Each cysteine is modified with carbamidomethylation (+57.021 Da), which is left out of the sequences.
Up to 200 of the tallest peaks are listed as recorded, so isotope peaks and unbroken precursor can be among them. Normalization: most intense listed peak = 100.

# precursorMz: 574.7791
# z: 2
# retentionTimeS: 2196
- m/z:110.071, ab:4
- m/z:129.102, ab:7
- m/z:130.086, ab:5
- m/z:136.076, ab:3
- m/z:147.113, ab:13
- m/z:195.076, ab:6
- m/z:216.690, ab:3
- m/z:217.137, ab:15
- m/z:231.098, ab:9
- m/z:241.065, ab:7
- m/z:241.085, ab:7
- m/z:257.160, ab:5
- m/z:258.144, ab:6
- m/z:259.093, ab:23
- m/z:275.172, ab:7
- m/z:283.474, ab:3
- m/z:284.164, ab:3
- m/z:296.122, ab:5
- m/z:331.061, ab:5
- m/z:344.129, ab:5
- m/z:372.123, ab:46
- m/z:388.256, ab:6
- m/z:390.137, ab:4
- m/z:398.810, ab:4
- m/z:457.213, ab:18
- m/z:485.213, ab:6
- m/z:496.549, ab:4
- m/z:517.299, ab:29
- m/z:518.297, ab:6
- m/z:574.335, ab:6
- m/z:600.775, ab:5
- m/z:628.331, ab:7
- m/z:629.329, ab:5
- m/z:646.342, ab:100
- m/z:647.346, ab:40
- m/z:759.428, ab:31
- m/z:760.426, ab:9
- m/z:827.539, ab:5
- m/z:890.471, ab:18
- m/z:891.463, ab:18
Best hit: Q[+0.9840]EMIEELQK
Confidence: 99%
Other possibilities: -
Modifications: deamidation on Q1
Theoretical neutral mass: 1147.5431 Da
Protein: General transcription and DNA repair factor IIH helicase/translocase subunit XPB (ERCC3, P19447)
Organism: Homo sapiens
Residues the ladder does not order: Q1-E2
Ions assigned: y1+ at 147.113; y2+ at 275.172; y3+ at 388.256; y4+ at 517.299; y5+ at 646.342; y6+ at 759.428; y7+ at 890.471; b2+ at 259.093; b3+ at 390.137; y1-H2O+ at 129.102; y1-NH3+ at 130.086; y2-H2O+ at 257.160; y2-NH3+ at 258.144; y5-H2O+ at 628.331; b2-H2O+ at 241.085; b3-H2O+ at 372.123; b4-H2O+ at 485.213; a2+ at 231.098; y4+ isotope at 518.297; y5-H2O+ isotope at 629.329; y5+ isotope at 647.346; y6+ isotope at 760.426

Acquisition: Sample: Homo sapiens. Digest: trypsin. Ions fragmented via HCD.